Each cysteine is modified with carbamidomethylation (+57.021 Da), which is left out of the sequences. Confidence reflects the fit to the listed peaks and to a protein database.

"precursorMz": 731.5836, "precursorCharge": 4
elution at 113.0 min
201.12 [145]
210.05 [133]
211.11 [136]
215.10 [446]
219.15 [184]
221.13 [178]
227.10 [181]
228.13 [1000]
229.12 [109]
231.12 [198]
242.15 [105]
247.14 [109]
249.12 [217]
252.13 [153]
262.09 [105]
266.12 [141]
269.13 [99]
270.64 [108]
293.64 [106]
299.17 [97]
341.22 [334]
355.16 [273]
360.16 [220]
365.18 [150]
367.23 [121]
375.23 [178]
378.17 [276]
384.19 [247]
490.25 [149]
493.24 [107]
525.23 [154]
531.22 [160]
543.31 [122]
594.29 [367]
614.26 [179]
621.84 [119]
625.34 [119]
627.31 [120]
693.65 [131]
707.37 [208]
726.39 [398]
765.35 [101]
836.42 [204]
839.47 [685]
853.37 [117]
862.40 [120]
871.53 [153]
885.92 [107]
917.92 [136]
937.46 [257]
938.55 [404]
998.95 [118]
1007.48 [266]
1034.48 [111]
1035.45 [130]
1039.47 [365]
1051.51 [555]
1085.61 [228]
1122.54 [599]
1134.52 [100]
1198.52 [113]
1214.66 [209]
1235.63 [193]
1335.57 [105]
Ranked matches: {"VDPTANM[+15.9949]TPEQLQFHYFNM[+15.9949]HDLDK": 0.90}
Modifications: oxidation on M7 and oxidation on M19
Calculated monoisotopic mass: 2922.2953 Da
Cleavages seen: 9 of 23
Peak assignments: y3 +LDK 375.23, y4 +D 490.25, y5 +H 627.31, y8 +FNM[+15.9949] 1035.45, y9 +Y 1198.52, y10 +H 1335.57, y13²⁺ +LQF 862.40, y16²⁺ +PEQ 1039.47, b2 +VD 215.10, y9-CH4SO 1134.52, y14-NH3²⁺ 917.92, y16-CH4SO²⁺ 1007.48

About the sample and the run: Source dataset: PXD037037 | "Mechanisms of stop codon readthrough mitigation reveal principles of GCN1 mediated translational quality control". Species listed for the study: Caenorhabditis elegans and Homo sapiens. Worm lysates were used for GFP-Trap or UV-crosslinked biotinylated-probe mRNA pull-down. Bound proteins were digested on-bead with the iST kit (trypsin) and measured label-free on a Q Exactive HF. Protease for the digest: trypsin. Fragmentation by HCD; spectra measured on Q Exactive HF.